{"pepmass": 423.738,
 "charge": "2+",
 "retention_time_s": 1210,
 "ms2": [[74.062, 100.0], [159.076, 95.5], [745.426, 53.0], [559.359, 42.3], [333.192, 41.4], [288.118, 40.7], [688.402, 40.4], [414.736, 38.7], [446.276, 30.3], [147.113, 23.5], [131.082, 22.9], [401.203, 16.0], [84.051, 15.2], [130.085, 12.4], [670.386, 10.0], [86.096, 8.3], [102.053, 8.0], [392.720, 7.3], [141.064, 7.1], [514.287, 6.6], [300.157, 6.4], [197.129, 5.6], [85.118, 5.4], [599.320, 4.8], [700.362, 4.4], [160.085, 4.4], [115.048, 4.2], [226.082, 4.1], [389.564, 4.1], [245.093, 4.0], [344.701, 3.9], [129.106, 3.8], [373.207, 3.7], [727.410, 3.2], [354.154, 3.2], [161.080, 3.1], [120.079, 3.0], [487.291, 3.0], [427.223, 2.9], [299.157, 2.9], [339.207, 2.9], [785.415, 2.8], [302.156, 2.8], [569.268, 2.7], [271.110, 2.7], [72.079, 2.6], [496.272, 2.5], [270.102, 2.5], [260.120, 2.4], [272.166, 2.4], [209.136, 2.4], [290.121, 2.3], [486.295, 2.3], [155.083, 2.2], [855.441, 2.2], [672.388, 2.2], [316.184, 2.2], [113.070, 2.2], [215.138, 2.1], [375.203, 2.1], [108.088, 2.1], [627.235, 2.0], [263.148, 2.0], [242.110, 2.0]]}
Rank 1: TGELLWK (99%)
Modified residues: none; Chemical formula: C40H63N9O11; Explained intensity: 68%; Bonds covered: 6 of 6; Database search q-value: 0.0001; Protein match: Methanol dehydrogenase, large subunit (mxaF, G4SV13); Position in protein: 169-175; Observed mass: 845.461 Da
Ion assignments:
Imm-L/I	86.10
y1-NH3	130.09
a2	131.08
b2-H2O	141.06
y1	147.11
b2	159.08
b3	288.12
int GEL	300.16
y2	333.19
y5++	344.70
a4	373.21
b4	401.20
parent-H2O++	414.74
y3	446.28
a5	486.30
b5-H2O	496.27
b5	514.29
y4	559.36
y5-H2O	670.39
y5	688.40
b6	700.36
y6-H2O	727.41
y6	745.43

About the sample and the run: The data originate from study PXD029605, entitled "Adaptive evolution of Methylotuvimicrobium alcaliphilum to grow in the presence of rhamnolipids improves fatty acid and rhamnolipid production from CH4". Species of origin: Methylotuvimicrobium alcaliphilum 20Z. The study asks how a Methylotuvimicrobium alcaliphilum strain adapted by laboratory evolution to tolerate rhamnolipids differs from its parent when grown on methane without rhamnolipids. The wild-type and adapted (DASS) strains were grown in triplicate in Pi medium under methane–air, and cells were harvested at 24 and 48 h for whole-proteome analysis. Proteomic results were combined with metabolite and fatty acid measurements. Batch cultures in 10 ml Pi medium (3% NaCl) under methane:air at 30°C; cells harvested at 24 and 48 h, stored at −80°C; whole-proteome digestion and LC-MS/MS per published protocol; label-free NSAF quantification. The sample: material: cells; medium: Pi medium with methane. Enzymatic digestion was performed using trypsin. The spectra were recorded on 6550 iFunnel Q-TOF LC/MS.